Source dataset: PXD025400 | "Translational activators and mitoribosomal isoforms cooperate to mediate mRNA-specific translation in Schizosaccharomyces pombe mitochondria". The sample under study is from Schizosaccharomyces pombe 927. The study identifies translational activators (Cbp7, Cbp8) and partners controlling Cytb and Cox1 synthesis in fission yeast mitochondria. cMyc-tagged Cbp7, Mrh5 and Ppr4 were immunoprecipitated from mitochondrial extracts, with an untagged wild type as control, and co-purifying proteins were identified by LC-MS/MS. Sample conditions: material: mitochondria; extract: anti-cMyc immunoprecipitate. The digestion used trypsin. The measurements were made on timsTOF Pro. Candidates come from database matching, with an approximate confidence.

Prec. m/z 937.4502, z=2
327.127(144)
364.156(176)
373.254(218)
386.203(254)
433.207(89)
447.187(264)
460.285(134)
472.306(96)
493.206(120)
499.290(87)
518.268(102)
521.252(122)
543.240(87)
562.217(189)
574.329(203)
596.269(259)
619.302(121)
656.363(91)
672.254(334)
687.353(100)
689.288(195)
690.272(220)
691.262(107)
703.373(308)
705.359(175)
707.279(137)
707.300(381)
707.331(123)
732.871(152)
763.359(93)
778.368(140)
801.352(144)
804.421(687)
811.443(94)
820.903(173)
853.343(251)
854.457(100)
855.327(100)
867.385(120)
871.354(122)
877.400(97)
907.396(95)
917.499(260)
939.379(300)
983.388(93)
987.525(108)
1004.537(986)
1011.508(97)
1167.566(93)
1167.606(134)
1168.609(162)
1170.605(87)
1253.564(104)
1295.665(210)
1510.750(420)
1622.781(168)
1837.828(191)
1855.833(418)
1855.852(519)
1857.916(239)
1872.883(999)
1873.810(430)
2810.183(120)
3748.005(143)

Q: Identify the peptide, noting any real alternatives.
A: SFETNQYSLTENSVVR, 0.99

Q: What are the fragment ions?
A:
- y3, 373.254
- y4, 460.285
- y5, 574.329
- y6, 703.373
- y7, 804.421
- y8, 917.499
- y9, 1004.537
- y10, 1167.606
- y11, 1295.665
- y12^2, 705.359
- y13, 1510.750
- b3, 364.156
- b6, 707.300
- y9-NH3, 987.525
- y14-NH3, 1622.781
- b4-H2O, 447.187
- b5-NH3, 562.217
- b6-H2O, 689.288
- b6-NH3, 690.272
- b7-NH3, 853.343
- b8-H2O, 939.379
- internal-NQYS, 493.206
- y10+i, 1168.609

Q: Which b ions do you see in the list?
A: b3 and b6.

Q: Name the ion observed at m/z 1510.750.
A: That's y13 at m/z 1510.750, in other words the last 13 residues (TNQYSLTENSVVR), charge 1+.

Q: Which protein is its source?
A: ER-derived vesicles protein 41 (erv41, O94283), residues 239 to 254.

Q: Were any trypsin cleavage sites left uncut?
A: No, none.